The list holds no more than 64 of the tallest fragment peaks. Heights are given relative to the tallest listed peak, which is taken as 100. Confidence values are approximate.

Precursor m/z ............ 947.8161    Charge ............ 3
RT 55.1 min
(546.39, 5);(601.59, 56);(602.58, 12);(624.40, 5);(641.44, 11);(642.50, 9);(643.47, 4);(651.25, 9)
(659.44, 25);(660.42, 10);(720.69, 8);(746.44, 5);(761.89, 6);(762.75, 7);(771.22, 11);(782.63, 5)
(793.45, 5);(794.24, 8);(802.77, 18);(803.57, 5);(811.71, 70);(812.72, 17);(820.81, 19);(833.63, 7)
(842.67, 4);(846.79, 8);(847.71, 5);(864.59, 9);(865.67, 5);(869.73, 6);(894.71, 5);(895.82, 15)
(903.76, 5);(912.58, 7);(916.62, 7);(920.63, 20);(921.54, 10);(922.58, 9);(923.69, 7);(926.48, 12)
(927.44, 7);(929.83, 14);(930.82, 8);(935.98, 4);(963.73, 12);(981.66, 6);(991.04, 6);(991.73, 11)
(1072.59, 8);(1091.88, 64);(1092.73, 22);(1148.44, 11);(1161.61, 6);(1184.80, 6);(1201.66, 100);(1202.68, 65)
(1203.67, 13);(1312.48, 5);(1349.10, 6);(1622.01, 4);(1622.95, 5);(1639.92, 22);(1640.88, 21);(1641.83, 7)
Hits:
1. GTTSAQLPGLAQENATVPIASSQEEAAAK selected as M+1 (0.35)
2. GTTSAQLPGLAQEN[Deamidated]ATVPIASSQEEAAAK (0.30)
3. GTTSAQLPGLAQ[Deamidated]ENATVPIASSQEEAAAK (0.10)
4. other (0.25)
Peak annotations under the best match:
* 546.39 = b6
* 601.59 = y12(2+)
* 641.44 = b7-H2O
* 651.25 = y13(2+)
* 659.44 = b7
* 660.42 = b7 13C
* 720.69 = b15(2+)
* 746.44 = y7
* 771.22 = b16(2+)
* 794.24 = y16(2+)
* 811.71 = b17-H2O(2+)
* 820.81 = b17(2+)
* 833.63 = y8
* 916.62 = b19-H2O(2+)
* 920.63 = y9
* 921.54 = y9 13C
* 926.48 = b10
* 927.44 = b10 13C
* 991.73 = y10
* 1091.88 = y22(2+)
* 1148.44 = y23(2+)
* 1201.66 = y12
* 1202.68 = y12 13C
* 1312.48 = b27(2+)
* 1622.95 = b17-NH3
* 1639.92 = b17
* 1640.88 = b17 13C

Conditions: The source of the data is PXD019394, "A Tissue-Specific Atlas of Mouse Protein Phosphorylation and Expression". Source organism: Mus musculus. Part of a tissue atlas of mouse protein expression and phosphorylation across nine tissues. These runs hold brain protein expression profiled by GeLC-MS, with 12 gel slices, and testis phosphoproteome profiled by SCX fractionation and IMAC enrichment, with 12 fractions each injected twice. Conditions of this sample: run type: fraction series; material: brain; extract: whole proteome, in-gel tryptic digest; fraction: 5. The protease here was trypsin. Instrument used: LTQ Orbitrap. Fragmentation used: CID. Fragment m/z values are accurate only to about 0.5.